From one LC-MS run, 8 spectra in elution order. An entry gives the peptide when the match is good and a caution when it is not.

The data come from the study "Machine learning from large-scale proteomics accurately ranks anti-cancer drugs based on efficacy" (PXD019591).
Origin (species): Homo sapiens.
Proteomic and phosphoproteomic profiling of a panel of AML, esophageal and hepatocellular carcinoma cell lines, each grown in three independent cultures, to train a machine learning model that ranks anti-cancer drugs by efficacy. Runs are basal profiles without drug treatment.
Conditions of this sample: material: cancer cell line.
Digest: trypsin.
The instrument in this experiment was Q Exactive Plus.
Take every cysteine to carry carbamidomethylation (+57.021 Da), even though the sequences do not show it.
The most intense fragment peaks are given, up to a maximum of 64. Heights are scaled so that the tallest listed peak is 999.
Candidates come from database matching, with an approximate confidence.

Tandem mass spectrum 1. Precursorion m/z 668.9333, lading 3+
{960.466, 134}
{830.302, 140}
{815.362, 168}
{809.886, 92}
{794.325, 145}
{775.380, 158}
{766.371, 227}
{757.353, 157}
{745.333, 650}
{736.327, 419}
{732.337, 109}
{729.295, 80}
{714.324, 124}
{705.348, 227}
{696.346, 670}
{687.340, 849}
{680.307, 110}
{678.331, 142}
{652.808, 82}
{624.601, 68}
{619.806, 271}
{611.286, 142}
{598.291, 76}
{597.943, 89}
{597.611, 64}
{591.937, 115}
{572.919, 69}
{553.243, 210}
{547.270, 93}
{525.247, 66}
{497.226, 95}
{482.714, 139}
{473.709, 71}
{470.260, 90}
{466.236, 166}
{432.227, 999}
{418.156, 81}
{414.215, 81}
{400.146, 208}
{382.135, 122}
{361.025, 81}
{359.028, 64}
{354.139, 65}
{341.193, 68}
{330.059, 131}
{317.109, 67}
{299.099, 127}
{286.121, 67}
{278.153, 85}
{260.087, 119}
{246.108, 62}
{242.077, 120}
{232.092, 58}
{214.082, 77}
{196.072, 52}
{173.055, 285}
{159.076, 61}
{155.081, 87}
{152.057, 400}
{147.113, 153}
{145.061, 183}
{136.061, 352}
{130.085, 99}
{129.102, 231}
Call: DGSGTPSRHS[Phospho]LSGSS[Phospho]PGMK
Assignment confidence: 60%
Not ruled out: DGSGTPSRHS[Phospho]LSGS[Phospho]SPGMK (15%); DGSGTPS[Phospho]RHSLSGSS[Phospho]PGMK (15%)
Protein's organism: Homo sapiens
Measured neutral mass: 2003.778 Da
Peak annotations (top candidate):
{960.466, 134} ?
{830.302, 140} y8
{815.362, 168} ?
{809.886, 92} ?
{794.325, 145} y14^2
{775.380, 158} ?
{766.371, 227} ?
{757.353, 157} ?
{745.333, 650} y14-98^2
{736.327, 419} ?
{732.337, 109} y8-98
{729.295, 80} ?
{714.324, 124} ?
{705.348, 227} ?
{696.346, 670} ?
{687.340, 849} ?
{680.307, 110} ?
{678.331, 142} ?
{652.808, 82} ?
{624.601, 68} ?
{619.806, 271} ?
{611.286, 142} b13-98^2
{598.291, 76} ?
{597.943, 89} ?
{597.611, 64} ?
{591.937, 115} ?
{572.919, 69} ?
{553.243, 210} ?
{547.270, 93} ?
{525.247, 66} ?
{497.226, 95} ?
{482.714, 139} b10-98^2
{473.709, 71} ?
{470.260, 90} ?
{466.236, 166} ?
{432.227, 999} y4
{418.156, 81} b5
{414.215, 81} y4-18
{400.146, 208} b5-18
{382.135, 122} ?
{361.025, 81} ?
{359.028, 64} ?
{354.139, 65} ?
{341.193, 68} PSR internal
{330.059, 131} ?
{317.109, 67} b4
{299.099, 127} b4-18
{286.121, 67} PGM internal
{278.153, 85} y2
{260.087, 119} b3
{246.108, 62} SGT internal
{242.077, 120} b3-18
{232.092, 58} a3
{214.082, 77} ?
{196.072, 52} ?
{173.055, 285} b2
{159.076, 61} ?
{155.081, 87} ?
{152.057, 400} ?
{147.113, 153} y1
{145.061, 183} a2
{136.061, 352} ?
{130.085, 99} y1-17
{129.102, 231} y1-18

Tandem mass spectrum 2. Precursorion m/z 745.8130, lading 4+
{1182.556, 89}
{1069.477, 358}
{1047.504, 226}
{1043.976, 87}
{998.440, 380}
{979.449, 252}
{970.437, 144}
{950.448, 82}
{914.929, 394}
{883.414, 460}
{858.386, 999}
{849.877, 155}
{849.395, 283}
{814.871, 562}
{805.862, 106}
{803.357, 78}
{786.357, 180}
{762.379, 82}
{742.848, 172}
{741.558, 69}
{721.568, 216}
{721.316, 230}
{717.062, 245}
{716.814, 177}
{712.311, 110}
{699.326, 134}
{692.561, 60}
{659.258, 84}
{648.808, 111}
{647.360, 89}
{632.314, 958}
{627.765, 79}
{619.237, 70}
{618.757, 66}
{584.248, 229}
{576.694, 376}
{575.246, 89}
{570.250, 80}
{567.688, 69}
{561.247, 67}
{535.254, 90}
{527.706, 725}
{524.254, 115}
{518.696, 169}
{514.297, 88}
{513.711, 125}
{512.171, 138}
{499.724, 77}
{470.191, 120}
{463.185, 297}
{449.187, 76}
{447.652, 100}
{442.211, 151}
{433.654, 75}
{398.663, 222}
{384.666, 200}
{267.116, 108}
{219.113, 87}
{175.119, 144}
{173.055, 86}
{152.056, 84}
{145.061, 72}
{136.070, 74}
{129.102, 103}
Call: DGSS[Phospho]KSDHEELSGSSTNLADHNPSSWR
Assignment confidence: 35%
Not ruled out: DGS[Phospho]SKSDHEELSGSSTNLADHNPSSWR (35%); DGSSKS[Phospho]DHEELSGSSTNLADHNPSSWR (30%)
Protein's organism: Homo sapiens
Measured neutral mass: 2979.223 Da
Peak annotations (top candidate):
{1182.556, 89} y10
{1069.477, 358} y9
{1047.504, 226} ?
{1043.976, 87} y19^2
{998.440, 380} y8
{979.449, 252} y18^2
{970.437, 144} y18-18^2
{950.448, 82} ?
{914.929, 394} y17^2
{883.414, 460} y7
{858.386, 999} y16^2
{849.877, 155} y16-17^2
{849.395, 283} ?
{814.871, 562} y15^2
{805.862, 106} y15-18^2
{803.357, 78} ?
{786.357, 180} y14^2
{762.379, 82} ?
{742.848, 172} y13^2
{741.558, 69} precursor-17^4
{721.568, 216} precursor-98^4 isotope
{721.316, 230} precursor-98^4
{717.062, 245} ?
{716.814, 177} ?
{712.311, 110} ?
{699.326, 134} y12^2
{692.561, 60} ?
{659.258, 84} b7-98
{648.808, 111} y11^2
{647.360, 89} ?
{632.314, 958} y5
{627.765, 79} b12-98^2
{619.237, 70} ?
{618.757, 66} ?
{584.248, 229} b11-98^2
{576.694, 376} b10^2
{575.246, 89} ?
{570.250, 80} ?
{567.688, 69} b10-18^2
{561.247, 67} ?
{535.254, 90} ?
{527.706, 725} b10-98^2
{524.254, 115} ?
{518.696, 169} ?
{514.297, 88} ?
{513.711, 125} ?
{512.171, 138} b9^2
{499.724, 77} y8^2
{470.191, 120} ?
{463.185, 297} b9-98^2
{449.187, 76} ?
{447.652, 100} b8^2
{442.211, 151} y7^2
{433.654, 75} ?
{398.663, 222} b8-98^2
{384.666, 200} ?
{267.116, 108} ?
{219.113, 87} ?
{175.119, 144} y1
{173.055, 86} b2
{152.056, 84} ?
{145.061, 72} a2
{136.070, 74} ?
{129.102, 103} ?

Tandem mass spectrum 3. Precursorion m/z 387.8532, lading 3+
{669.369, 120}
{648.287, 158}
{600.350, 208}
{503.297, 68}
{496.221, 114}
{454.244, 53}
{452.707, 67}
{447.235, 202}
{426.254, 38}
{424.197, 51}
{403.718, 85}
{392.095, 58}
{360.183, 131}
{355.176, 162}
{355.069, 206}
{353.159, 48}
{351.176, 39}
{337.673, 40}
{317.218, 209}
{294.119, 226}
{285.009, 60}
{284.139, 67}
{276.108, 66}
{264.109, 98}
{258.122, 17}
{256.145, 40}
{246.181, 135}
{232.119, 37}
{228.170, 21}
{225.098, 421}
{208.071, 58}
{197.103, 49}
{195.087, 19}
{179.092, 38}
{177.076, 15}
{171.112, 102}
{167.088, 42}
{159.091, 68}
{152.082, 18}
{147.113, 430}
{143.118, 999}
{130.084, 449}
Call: GLSHS[Phospho]PWAVK
Assignment confidence: 99%
Calculated mass: 1160.5380 Da
Precursor mass error: -0.2 ppm
Bond coverage: 7 of 9
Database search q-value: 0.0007
Protein's organism: Homo sapiens
Measured neutral mass: 1160.538 Da
Peak annotations:
{669.369, 120} y6-98
{648.287, 158} ?
{600.350, 208} y5
{503.297, 68} y4
{496.221, 114} y8^2
{454.244, 53} PWAV internal
{452.707, 67} y7^2
{447.235, 202} y8-98^2
{426.254, 38} ?
{424.197, 51} ?
{403.718, 85} y7-98^2
{392.095, 58} SHS[Phospho] internal
{360.183, 131} ?
{355.176, 162} PWA internal
{355.069, 206} ?
{353.159, 48} ?
{351.176, 39} ?
{337.673, 40} ?
{317.218, 209} y3
{294.119, 226} ?
{285.009, 60} ?
{284.139, 67} PW internal
{276.108, 66} ?
{264.109, 98} ?
{258.122, 17} WA internal
{256.145, 40} PW-28 internal
{246.181, 135} y2
{232.119, 37} ?
{228.170, 21} y2-18
{225.098, 421} SH internal
{208.071, 58} ?
{197.103, 49} SH-28 internal
{195.087, 19} ?
{179.092, 38} ?
{177.076, 15} ?
{171.112, 102} b2
{167.088, 42} ?
{159.091, 68} W immonium
{152.082, 18} ?
{147.113, 430} y1
{143.118, 999} a2
{130.084, 449} y1-17

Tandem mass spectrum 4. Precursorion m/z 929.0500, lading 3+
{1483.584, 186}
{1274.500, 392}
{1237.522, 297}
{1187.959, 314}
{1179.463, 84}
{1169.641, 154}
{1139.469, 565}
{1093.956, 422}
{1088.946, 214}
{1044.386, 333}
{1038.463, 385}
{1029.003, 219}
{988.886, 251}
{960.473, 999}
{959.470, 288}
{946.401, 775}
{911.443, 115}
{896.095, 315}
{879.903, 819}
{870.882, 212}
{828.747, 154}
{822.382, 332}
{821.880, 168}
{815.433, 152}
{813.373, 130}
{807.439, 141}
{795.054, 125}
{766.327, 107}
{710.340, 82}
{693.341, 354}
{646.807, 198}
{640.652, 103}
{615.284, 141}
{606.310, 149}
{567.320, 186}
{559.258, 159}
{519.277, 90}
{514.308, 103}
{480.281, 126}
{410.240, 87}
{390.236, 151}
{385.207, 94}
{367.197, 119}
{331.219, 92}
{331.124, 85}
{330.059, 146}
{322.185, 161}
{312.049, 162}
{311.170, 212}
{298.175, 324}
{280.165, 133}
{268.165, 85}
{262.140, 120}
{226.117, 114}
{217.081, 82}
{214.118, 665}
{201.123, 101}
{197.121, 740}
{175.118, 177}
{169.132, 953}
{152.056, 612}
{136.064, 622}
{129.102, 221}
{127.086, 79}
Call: VNPVTSLSENYTCS[Phospho]DSEESSEKDK
Assignment confidence: 60%
Not ruled out: VNPVTSLSENYT[Phospho]CSDSEESSEKDK (25%); VNPVTSLS[Phospho]ENYTCSDSEESSEKDK (10%)
Protein's organism: Homo sapiens
Measured neutral mass: 2784.128 Da
Peak annotations (top candidate):
{1483.584, 186} y13-98
{1274.500, 392} ?
{1237.522, 297} y22-98^2
{1187.959, 314} ?
{1179.463, 84} ?
{1169.641, 154} ?
{1139.469, 565} y20-98^2
{1093.956, 422} ?
{1088.946, 214} y19-98^2
{1044.386, 333} ?
{1038.463, 385} y9
{1029.003, 219} ?
{988.886, 251} y17-98^2
{960.473, 999} ?
{959.470, 288} ?
{946.401, 775} ?
{911.443, 115} ?
{896.095, 315} ?
{879.903, 819} ?
{870.882, 212} ?
{828.747, 154} ?
{822.382, 332} y7
{821.880, 168} ?
{815.433, 152} ?
{813.373, 130} ?
{807.439, 141} ?
{795.054, 125} ?
{766.327, 107} ?
{710.340, 82} ?
{693.341, 354} y6
{646.807, 198} ?
{640.652, 103} ?
{615.284, 141} ?
{606.310, 149} y5
{567.320, 186} ?
{559.258, 159} ?
{519.277, 90} y4
{514.308, 103} ?
{480.281, 126} ?
{410.240, 87} b4
{390.236, 151} y3
{385.207, 94} PVTS internal
{367.197, 119} ?
{331.219, 92} ?
{331.124, 85} SEN internal
{330.059, 146} ?
{322.185, 161} ?
{312.049, 162} ?
{311.170, 212} b3
{298.175, 324} PVT internal
{280.165, 133} PVT-18 internal
{268.165, 85} ?
{262.140, 120} y2
{226.117, 114} ?
{217.081, 82} ?
{214.118, 665} b2
{201.123, 101} ?
{197.121, 740} ?
{175.118, 177} ?
{169.132, 953} ?
{152.056, 612} ?
{136.064, 622} ?
{129.102, 221} y1-18
{127.086, 79} ?

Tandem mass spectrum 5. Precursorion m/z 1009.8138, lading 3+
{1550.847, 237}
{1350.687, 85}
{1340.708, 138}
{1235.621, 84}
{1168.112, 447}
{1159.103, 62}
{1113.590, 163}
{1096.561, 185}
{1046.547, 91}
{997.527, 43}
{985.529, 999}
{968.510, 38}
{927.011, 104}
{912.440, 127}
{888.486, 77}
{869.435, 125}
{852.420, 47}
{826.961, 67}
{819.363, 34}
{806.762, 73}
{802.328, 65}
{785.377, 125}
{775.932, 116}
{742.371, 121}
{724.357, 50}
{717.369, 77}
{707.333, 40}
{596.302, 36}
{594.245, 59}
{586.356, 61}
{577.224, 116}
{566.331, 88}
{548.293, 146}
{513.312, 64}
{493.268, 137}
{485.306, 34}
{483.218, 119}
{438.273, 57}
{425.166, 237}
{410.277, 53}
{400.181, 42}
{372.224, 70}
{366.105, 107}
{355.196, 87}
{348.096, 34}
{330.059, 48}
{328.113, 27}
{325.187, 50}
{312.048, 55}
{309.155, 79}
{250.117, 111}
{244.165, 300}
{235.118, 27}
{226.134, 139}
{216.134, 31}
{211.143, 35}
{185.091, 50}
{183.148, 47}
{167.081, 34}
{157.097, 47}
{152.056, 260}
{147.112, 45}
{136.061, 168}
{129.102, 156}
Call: [Gln->pyro-Glu]-QTDPST[Phospho]PQQESSKPLGGIQPSSQTIQPK
Assignment confidence: 55%
Not ruled out: [Gln->pyro-Glu]-QTDPS[Phospho]TPQQESSKPLGGIQPSSQTIQPK (40%)
Protein's organism: Homo sapiens
Measured neutral mass: 3026.420 Da
Peak annotations (top candidate):
{1550.847, 237} y15
{1350.687, 85} ?
{1340.708, 138} y13
{1235.621, 84} ?
{1168.112, 447} y22^2
{1159.103, 62} y22-18^2
{1113.590, 163} y10
{1096.561, 185} y10-17
{1046.547, 91} y20-18^2
{997.527, 43} ?
{985.529, 999} y9
{968.510, 38} y9-17
{927.011, 104} y18^2
{912.440, 127} ?
{888.486, 77} y8
{869.435, 125} ?
{852.420, 47} ?
{826.961, 67} ?
{819.363, 34} ?
{806.762, 73} ?
{802.328, 65} ?
{785.377, 125} ?
{775.932, 116} y15^2
{742.371, 121} ?
{724.357, 50} ?
{717.369, 77} ?
{707.333, 40} ?
{596.302, 36} ?
{594.245, 59} ?
{586.356, 61} y5
{577.224, 116} ?
{566.331, 88} PLGGIQ internal
{548.293, 146} y10-18^2
{513.312, 64} ?
{493.268, 137} y9^2
{485.306, 34} y4
{483.218, 119} PQQE internal
{438.273, 57} PLGGI internal
{425.166, 237} b4
{410.277, 53} ?
{400.181, 42} QPSS internal
{372.224, 70} y3
{366.105, 107} PST[Phospho] internal
{355.196, 87} y3-17
{348.096, 34} PST[Phospho]-18 internal
{330.059, 48} ?
{328.113, 27} b3
{325.187, 50} PLGG internal
{312.048, 55} ?
{309.155, 79} ?
{250.117, 111} ?
{244.165, 300} y2
{235.118, 27} ?
{226.134, 139} ?
{216.134, 31} SK internal
{211.143, 35} PL internal
{185.091, 50} a2
{183.148, 47} PL-28 internal
{167.081, 34} ?
{157.097, 47} ?
{152.056, 260} ?
{147.112, 45} y1
{136.061, 168} ?
{129.102, 156} y1-18

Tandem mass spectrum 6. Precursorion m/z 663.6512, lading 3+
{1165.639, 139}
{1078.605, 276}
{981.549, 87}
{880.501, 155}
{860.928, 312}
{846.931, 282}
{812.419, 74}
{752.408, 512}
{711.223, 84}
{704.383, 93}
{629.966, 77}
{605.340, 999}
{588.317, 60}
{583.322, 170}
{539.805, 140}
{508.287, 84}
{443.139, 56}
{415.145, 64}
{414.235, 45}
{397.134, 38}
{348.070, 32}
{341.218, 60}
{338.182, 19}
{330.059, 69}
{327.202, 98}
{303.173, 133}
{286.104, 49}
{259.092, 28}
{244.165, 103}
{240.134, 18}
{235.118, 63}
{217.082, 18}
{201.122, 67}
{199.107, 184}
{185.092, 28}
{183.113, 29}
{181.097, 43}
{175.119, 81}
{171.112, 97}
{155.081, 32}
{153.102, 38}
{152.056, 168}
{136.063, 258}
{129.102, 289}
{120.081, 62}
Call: TPS[Phospho]SEEISPTKFPGLYR
Assignment confidence: 85%
Not ruled out: TPSS[Phospho]EEISPTKFPGLYR (10%); T[Phospho]PSSEEISPTKFPGLYR (5%)
Calculated mass: 1987.9292 Da
Precursor mass error: +1.3 ppm
Bond coverage: 14 of 16
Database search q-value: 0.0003
Protein's organism: Homo sapiens
Measured neutral mass: 1987.932 Da
Peak annotations (top candidate):
{1165.639, 139} y10
{1078.605, 276} y9
{981.549, 87} y8
{880.501, 155} y7
{860.928, 312} ?
{846.931, 282} y15-98^2
{812.419, 74} y14^2
{752.408, 512} y6
{711.223, 84} b6
{704.383, 93} y12^2
{629.966, 77} y16^3
{605.340, 999} y5
{588.317, 60} y5-17
{583.322, 170} y10^2
{539.805, 140} y9^2
{508.287, 84} y4
{443.139, 56} ?
{415.145, 64} ?
{414.235, 45} SPTK internal
{397.134, 38} ?
{348.070, 32} ?
{341.218, 60} ?
{338.182, 19} y2
{330.059, 69} ?
{327.202, 98} PTK internal
{303.173, 133} y5^2
{286.104, 49} ?
{259.092, 28} EE internal
{244.165, 103} ?
{240.134, 18} ?
{235.118, 63} ?
{217.082, 18} SE internal
{201.122, 67} IS internal
{199.107, 184} b2
{185.092, 28} SP internal
{183.113, 29} IS-18 internal
{181.097, 43} b2-18
{175.119, 81} y1
{171.112, 97} a2
{155.081, 32} PG internal
{153.102, 38} ?
{152.056, 168} ?
{136.063, 258} ?
{129.102, 289} ?
{120.081, 62} F immonium

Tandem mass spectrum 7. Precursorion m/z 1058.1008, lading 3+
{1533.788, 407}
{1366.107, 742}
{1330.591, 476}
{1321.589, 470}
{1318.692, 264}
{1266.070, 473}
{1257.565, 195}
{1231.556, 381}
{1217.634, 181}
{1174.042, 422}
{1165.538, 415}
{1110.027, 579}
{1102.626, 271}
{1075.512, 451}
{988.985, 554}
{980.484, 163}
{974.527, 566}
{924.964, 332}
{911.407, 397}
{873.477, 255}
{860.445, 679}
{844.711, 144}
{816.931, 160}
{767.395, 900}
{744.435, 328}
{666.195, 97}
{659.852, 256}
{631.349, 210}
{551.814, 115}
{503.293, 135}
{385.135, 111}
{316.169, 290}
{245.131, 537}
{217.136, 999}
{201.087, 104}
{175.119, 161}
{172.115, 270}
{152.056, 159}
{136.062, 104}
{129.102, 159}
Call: MLAES[Phospho]DES[Phospho]GDEESVSQTDKTELQNTLR
Assignment confidence: 99%
Calculated mass: 3171.2840 Da
Precursor mass error: -1.1 ppm
Bond coverage: 16 of 26
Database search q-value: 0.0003
Protein's organism: Homo sapiens
Measured neutral mass: 3171.281 Da
Peak annotations:
{1533.788, 407} y13
{1366.107, 742} ?
{1330.591, 476} ?
{1321.589, 470} ?
{1318.692, 264} y11
{1266.070, 473} ?
{1257.565, 195} ?
{1231.556, 381} ?
{1217.634, 181} y10
{1174.042, 422} ?
{1165.538, 415} ?
{1110.027, 579} y20-98^2
{1102.626, 271} y9
{1075.512, 451} y19^2
{988.985, 554} ?
{980.484, 163} y17-18^2
{974.527, 566} y8
{924.964, 332} y16^2
{911.407, 397} ?
{873.477, 255} y7
{860.445, 679} y15^2
{844.711, 144} ?
{816.931, 160} y14^2
{767.395, 900} y13^2
{744.435, 328} y6
{666.195, 97} ?
{659.852, 256} y11^2
{631.349, 210} y5
{551.814, 115} y9^2
{503.293, 135} y4
{385.135, 111} ?
{316.169, 290} b3
{245.131, 537} b2
{217.136, 999} a2
{201.087, 104} AE internal
{175.119, 161} y1
{172.115, 270} ?
{152.056, 159} ?
{136.062, 104} ?
{129.102, 159} ?

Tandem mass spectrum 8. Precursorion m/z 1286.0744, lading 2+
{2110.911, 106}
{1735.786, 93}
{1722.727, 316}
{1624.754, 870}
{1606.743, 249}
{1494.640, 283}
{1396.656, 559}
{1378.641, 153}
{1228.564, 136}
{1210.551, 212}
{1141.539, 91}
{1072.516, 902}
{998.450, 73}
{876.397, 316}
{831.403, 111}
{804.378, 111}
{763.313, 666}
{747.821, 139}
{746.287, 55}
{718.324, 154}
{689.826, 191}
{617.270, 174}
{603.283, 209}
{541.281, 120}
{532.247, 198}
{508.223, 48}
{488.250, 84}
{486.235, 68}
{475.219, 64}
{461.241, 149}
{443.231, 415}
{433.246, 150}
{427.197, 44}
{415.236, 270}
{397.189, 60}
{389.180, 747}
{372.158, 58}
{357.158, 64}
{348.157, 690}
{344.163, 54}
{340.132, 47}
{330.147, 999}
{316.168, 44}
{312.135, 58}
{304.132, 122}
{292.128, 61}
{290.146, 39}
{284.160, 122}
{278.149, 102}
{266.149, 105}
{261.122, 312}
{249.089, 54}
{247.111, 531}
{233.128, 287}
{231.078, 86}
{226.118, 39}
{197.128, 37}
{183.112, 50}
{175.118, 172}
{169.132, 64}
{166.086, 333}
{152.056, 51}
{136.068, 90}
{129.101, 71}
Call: VM[Oxidation]TIPYQPMPASS[Phospho]PVICAGGQDR
Assignment confidence: 95%
Calculated mass: 2570.1369 Da
Precursor mass error: -1.0 ppm
Bond coverage: 12 of 22
Protein's organism: Homo sapiens
Measured neutral mass: 2570.134 Da
Peak annotations:
{2110.911, 106} y19
{1735.786, 93} ?
{1722.727, 316} y16
{1624.754, 870} y16-98
{1606.743, 249} ?
{1494.640, 283} y14
{1396.656, 559} y14-98
{1378.641, 153} ?
{1228.564, 136} b11-17
{1210.551, 212} ?
{1141.539, 91} y11-98
{1072.516, 902} y10
{998.450, 73} ?
{876.397, 316} y8
{831.403, 111} b7-18
{804.378, 111} ?
{763.313, 666} y7
{747.821, 139} y14^2
{746.287, 55} y7-17
{718.324, 154} ?
{689.826, 191} ?
{617.270, 174} PYQPM internal
{603.283, 209} y6
{541.281, 120} PVICA internal
{532.247, 198} y5
{508.223, 48} ?
{488.250, 84} ?
{486.235, 68} PYQP internal
{475.219, 64} ?
{461.241, 149} b4
{443.231, 415} b4-18
{433.246, 150} a4
{427.197, 44} ?
{415.236, 270} ?
{397.189, 60} PMPA internal
{389.180, 747} PYQ internal
{372.158, 58} ?
{357.158, 64} QPM internal
{348.157, 690} b3
{344.163, 54} ?
{340.132, 47} ?
{330.147, 999} b3-18
{316.168, 44} ?
{312.135, 58} ?
{304.132, 122} ?
{292.128, 61} YQ internal
{290.146, 39} y2
{284.160, 122} b3-64
{278.149, 102} ?
{266.149, 105} ?
{261.122, 312} PY internal
{249.089, 54} M[Oxidation]T internal
{247.111, 531} b2
{233.128, 287} PY-28 internal
{231.078, 86} M[Oxidation]T-18 internal
{226.118, 39} QP internal
{197.128, 37} PV internal
{183.112, 50} b2-64
{175.118, 172} y1
{169.132, 64} PV-28 internal
{166.086, 333} ?
{152.056, 51} ?
{136.068, 90} ?
{129.101, 71} ?